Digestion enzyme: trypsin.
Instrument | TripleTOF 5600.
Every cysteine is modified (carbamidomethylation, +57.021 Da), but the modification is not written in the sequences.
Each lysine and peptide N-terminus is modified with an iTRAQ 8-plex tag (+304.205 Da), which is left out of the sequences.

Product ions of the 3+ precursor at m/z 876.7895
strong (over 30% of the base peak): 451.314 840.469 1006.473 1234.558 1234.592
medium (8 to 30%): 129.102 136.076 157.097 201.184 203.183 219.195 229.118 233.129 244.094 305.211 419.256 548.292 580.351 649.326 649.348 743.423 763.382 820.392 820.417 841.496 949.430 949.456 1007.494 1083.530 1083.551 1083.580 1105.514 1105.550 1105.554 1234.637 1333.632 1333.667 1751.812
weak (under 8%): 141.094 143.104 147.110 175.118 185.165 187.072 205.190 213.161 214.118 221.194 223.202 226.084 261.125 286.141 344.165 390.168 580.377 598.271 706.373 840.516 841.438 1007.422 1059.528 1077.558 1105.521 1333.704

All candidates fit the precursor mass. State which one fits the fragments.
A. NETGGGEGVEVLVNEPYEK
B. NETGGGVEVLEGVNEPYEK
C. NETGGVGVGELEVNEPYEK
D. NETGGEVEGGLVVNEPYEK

Option A.

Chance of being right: 99%
Annotation: y1 (451.314), y2 (580.351), y3 (743.423), y4 (840.469), y6 (1083.551), y18^2+ (1105.554), b1 (419.256), b2 (548.292), b3 (649.348), b4 (706.373), b5 (763.382), b6 (820.417), b7 (949.456), b8 (1006.473), b9 (1105.550), b10 (1234.592), b11 (1333.667), internal GV-CO (129.102), internal GV (157.097), internal VL-CO (185.165), internal GE (187.072), internal VL (213.161), internal VN (214.118), internal NE-H2O (226.084), internal VE (229.118), internal PY-CO (233.129), internal NE (244.094), internal PY (261.125), internal EGV (286.141), internal EPY (390.168), immonium Y (136.076), whole tag (305.211)